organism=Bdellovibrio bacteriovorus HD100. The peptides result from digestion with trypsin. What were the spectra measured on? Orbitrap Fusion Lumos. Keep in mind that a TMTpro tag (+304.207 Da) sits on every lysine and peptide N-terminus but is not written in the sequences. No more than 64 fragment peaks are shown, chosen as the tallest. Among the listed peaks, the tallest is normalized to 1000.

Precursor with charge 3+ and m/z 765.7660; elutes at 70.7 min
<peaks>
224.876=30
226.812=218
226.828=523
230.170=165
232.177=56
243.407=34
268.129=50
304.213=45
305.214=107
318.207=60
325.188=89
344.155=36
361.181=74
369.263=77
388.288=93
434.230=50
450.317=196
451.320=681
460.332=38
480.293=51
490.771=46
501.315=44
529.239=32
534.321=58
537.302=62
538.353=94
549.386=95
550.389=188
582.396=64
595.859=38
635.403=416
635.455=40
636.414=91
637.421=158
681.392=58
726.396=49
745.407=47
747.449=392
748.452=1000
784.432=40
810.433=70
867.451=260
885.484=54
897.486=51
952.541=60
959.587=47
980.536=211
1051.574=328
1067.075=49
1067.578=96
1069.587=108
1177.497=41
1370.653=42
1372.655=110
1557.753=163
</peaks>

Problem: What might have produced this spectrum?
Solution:
#1 TQFEGLAPTSPINPSK 99%

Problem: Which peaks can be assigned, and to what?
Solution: {"y1": 451.320, "y2": 538.353, "y3": 635.403, "y3 2+": 318.207, "y6": 959.587, "y6 2+": 480.293, "b2": 534.321, "b3": 681.392, "b4": 810.433, "b5": 867.451, "b6": 980.536, "b7": 1051.574, "a6": 952.541, "int PIN": 325.188, "cleaved tag": 305.214}